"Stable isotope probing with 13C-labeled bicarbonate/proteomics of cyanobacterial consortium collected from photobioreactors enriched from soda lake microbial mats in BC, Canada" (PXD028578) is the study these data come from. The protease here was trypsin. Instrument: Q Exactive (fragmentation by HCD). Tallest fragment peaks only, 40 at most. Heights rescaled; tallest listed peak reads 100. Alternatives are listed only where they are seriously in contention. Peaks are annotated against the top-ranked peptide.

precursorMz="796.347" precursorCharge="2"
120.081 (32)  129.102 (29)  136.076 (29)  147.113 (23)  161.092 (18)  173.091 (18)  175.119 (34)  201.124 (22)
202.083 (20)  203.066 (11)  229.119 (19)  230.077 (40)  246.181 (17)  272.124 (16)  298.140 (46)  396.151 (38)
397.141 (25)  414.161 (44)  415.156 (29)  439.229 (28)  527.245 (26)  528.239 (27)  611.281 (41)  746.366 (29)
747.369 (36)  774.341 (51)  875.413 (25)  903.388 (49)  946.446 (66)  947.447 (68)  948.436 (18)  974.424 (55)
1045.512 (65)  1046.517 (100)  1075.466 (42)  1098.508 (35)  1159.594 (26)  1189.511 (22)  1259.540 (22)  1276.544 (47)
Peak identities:
m/z 175.119: y1 +R
m/z 439.229: y3 +YT
m/z 611.281: y5 +GD
m/z 774.341: y6 +Y
m/z 903.388: y7 +E
m/z 974.424: y8 +A
m/z 1075.466: y9 +T
m/z 1189.511: y10 +N
m/z 1276.544: y11 +S
m/z 203.066: b2 +DS
m/z 298.140: b3-H2O
m/z 136.076: immonium Y
Leading candidate: DSISNTAEYGDYTR
Conf.: almost certain, 99%
Mods: none
Monoisotopic mass: 1590.6798 Da
Intensity explained: 33%
Bond coverage: 10 of 13
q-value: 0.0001
Precursor neutral mass: 1590.679 Da
Order taken from the database: D1-S2, G10-D11, Y12-T13